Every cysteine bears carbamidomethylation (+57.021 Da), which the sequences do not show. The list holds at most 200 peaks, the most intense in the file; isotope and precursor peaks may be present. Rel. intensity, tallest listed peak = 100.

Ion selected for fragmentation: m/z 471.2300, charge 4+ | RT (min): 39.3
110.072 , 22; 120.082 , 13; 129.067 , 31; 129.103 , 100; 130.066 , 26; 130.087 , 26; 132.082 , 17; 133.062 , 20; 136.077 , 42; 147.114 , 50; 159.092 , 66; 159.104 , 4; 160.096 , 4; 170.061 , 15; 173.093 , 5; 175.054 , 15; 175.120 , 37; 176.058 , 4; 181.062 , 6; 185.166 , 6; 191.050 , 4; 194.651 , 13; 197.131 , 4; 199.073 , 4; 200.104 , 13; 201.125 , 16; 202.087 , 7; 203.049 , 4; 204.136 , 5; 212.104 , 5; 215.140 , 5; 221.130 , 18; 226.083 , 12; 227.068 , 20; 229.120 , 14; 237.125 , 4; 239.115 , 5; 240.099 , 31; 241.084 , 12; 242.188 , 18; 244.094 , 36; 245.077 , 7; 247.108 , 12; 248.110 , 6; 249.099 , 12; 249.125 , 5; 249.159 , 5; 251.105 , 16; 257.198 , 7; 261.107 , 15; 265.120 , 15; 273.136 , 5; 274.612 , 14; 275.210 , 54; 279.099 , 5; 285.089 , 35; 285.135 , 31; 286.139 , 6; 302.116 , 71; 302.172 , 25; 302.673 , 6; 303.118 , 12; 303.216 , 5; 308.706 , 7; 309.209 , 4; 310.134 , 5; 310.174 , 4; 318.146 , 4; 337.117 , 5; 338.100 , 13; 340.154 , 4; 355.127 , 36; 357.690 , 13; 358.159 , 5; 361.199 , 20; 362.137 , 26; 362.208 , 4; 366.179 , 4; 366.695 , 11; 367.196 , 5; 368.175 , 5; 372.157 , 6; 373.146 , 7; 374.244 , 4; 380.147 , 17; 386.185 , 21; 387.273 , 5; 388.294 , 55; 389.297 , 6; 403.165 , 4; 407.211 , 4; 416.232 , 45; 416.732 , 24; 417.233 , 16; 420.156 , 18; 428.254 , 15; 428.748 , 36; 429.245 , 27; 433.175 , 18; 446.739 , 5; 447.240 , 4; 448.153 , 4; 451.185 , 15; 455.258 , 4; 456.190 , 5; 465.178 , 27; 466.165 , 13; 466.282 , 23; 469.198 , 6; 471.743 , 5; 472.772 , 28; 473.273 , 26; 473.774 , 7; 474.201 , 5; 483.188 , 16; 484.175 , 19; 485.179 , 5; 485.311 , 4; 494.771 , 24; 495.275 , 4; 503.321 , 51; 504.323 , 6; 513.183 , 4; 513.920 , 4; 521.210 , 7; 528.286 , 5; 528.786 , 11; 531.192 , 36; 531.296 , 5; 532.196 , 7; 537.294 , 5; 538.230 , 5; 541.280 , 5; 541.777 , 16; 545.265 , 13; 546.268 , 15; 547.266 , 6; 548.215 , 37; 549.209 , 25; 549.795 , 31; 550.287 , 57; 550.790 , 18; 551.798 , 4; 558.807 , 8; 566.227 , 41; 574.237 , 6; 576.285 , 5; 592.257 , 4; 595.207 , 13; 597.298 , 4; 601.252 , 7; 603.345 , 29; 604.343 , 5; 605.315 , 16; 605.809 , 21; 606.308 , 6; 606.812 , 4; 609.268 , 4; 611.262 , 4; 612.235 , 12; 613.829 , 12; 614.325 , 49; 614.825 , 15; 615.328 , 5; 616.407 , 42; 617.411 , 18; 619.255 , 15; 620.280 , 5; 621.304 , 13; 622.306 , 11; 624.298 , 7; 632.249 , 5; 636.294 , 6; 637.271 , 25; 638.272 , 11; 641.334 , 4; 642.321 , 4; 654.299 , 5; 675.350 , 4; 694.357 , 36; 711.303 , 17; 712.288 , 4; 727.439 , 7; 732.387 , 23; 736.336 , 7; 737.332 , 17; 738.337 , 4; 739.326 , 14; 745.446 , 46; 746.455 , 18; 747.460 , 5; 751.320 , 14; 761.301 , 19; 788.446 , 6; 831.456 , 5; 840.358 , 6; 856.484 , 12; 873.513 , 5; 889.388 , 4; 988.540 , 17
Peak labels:
- 129.103: y1-H2O
- 130.087: y1-NH3
- 136.077: imm. Y
- 147.114: y1
- 159.092: imm. W
- 160.096: imm. W iso1
- 194.651: y3^2+
- 249.159: y6^3+
- 257.198: y2-H2O
- 275.210: y2
- 302.116: b2
- 303.118: b2 iso1
- 308.706: y5^2+
- 309.209: y5^2+ iso1
- 362.137: internal DYT-H2O
- 380.147: internal DYT
- 388.294: y3
- 389.297: y3 iso1
- 428.254: y7-H2O^2+
- 428.748: y7-NH3^2+
- 451.185: internal DYTA
- 465.178: b3
- 485.311: y4-H2O
- 494.771: y8^2+
- 495.275: y8^2+ iso1
- 503.321: y4
- 504.323: y4 iso1
- 538.230: a4
- 548.215: b4-H2O
- 549.795: y9-H2O^2+
- 550.287: y9-NH3^2+
- 550.790: y9-NH3^2+ iso1
- 558.807: y9^2+
- 566.227: b4
- 609.268: a5
- 614.325: y10-H2O^2+
- 614.825: y10-H2O^2+ iso1
- 615.328: y10-H2O^2+ iso2
- 616.407: y5
- 617.411: y5 iso1
- 619.255: b5-H2O
- 637.271: b5
- 638.272: b5 iso1
- 727.439: y6-H2O
- 745.446: y6
- 746.455: y6 iso1
- 747.460: y6 iso2
- 856.484: y7-NH3
- 873.513: y7
- 988.540: y8
What it could be:
#1 WDYTAQ(+0.98)QDQELDIKK | low
#2 WDYTAQQDQELDIKK picked at isotope +1 | very low
#3 WDYTAQQ(+0.98)DQELDIKK | very low
Measured neutral mass: 1880.891 Da

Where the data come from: The sample comes from Homo sapiens. The peptides come from proteins digested with trypsin. Fragmentation method: HCD.